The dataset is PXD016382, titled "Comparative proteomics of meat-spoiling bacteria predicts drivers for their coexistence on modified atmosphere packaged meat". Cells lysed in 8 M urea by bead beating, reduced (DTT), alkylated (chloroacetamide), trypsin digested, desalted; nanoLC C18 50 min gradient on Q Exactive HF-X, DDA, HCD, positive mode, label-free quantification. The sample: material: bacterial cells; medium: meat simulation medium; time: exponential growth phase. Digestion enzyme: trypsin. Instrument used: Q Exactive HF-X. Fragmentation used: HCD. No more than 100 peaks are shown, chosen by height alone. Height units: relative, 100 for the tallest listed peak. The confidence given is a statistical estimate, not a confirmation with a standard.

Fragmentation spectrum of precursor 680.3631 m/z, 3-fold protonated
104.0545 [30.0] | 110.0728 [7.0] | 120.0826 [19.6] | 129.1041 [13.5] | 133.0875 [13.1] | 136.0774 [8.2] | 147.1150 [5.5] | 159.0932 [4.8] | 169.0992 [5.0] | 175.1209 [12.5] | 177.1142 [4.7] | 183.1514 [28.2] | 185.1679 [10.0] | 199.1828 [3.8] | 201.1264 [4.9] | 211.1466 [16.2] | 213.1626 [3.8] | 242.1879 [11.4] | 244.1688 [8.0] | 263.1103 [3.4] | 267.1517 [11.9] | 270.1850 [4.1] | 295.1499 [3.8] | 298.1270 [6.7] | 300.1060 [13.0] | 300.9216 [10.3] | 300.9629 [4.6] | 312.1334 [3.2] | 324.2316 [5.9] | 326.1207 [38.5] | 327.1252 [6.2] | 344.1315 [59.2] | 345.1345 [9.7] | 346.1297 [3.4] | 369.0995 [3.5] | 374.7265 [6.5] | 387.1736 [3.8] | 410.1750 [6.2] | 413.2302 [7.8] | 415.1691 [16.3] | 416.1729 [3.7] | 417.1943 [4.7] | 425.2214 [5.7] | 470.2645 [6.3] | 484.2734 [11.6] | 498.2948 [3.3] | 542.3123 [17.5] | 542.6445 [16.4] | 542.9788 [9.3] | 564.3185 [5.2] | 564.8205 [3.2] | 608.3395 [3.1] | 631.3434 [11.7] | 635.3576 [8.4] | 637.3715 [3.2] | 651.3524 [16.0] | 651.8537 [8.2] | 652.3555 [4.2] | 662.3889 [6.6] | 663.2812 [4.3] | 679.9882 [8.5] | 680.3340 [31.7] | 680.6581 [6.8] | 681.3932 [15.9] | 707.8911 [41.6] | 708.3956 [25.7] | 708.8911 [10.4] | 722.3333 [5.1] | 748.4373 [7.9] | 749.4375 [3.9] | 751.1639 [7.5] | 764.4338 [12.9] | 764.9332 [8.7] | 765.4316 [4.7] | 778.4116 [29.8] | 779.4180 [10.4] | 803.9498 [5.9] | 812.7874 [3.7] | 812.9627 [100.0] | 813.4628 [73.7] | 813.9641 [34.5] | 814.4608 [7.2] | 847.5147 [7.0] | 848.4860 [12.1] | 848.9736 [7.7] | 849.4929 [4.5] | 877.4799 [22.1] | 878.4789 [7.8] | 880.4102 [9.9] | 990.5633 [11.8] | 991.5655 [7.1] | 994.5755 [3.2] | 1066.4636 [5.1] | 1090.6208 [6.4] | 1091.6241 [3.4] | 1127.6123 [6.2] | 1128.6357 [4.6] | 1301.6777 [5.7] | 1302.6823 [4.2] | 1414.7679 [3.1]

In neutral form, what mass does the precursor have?
Result 2038.067 Da; calc: (m/z − 1.00728) × 3.

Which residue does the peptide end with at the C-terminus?
R = arginine.

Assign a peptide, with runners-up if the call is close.
[-17.0265]-QTMAPILSSHLVFFATHR, very high

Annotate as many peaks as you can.
m/z 104.0545: Imm-M
m/z 110.0728: Imm-H
m/z 120.0826: Imm-F
m/z 169.0992: internal-AP
m/z 175.1209: y1
m/z 183.1514: internal-PI-CO
m/z 185.1679: internal-LV-CO
m/z 201.1264: internal-LS
m/z 211.1466: internal-PI
m/z 213.1626: internal-LV
m/z 295.1499: y2-NH3
m/z 312.1334: internal-SSH
m/z 324.2316: internal-PIL
m/z 326.1207: b3-H2O
m/z 327.1252: b3-H2O 13C
m/z 344.1315: b3
m/z 345.1345: b3 13C
m/z 387.1736: a4
m/z 413.2302: y3
m/z 415.1691: b4
m/z 416.1729: b4 13C
m/z 425.2214: internal-LSSH
m/z 484.2734: y4
m/z 498.2948: internal-PILSS
m/z 564.3185: y9^2+
m/z 564.8205: y9^2+ 13C
m/z 631.3434: y5
m/z 635.3576: internal-PILSSH
m/z 651.3524: y11^2+
m/z 651.8537: y11^2+ 13C
m/z 652.3555: y11^2+ 13C2
m/z 707.8911: y12^2+
m/z 708.3956: y12^2+ 13C
m/z 708.8911: y12^2+ 13C2
m/z 764.4338: y13^2+
m/z 764.9332: y13^2+ 13C
m/z 765.4316: y13^2+ 13C2
m/z 778.4116: y6
m/z 779.4180: y6 13C
m/z 803.9498: y14-H2O^2+
m/z 812.9627: y14^2+
m/z 813.4628: y14^2+ 13C
m/z 813.9641: y14^2+ 13C2
m/z 814.4608: y14^2+ 13C3
m/z 848.4860: y15^2+
m/z 877.4799: y7
m/z 878.4789: y7 13C
m/z 990.5633: y8
m/z 991.5655: y8 13C
m/z 1127.6123: y9
m/z 1301.6777: y11
m/z 1302.6823: y11 13C
m/z 1414.7679: y12

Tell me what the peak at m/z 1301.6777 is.
The signal at m/z 1301.6777 is annotated y11: the last 11 residues (SSHLVFFATHR), charge 1+.

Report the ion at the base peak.
Peak m/z 812.9627 -> y14^2+: the last 14 residues (PILSSHLVFFATHR), charge 2+.

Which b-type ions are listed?
b3 and b4.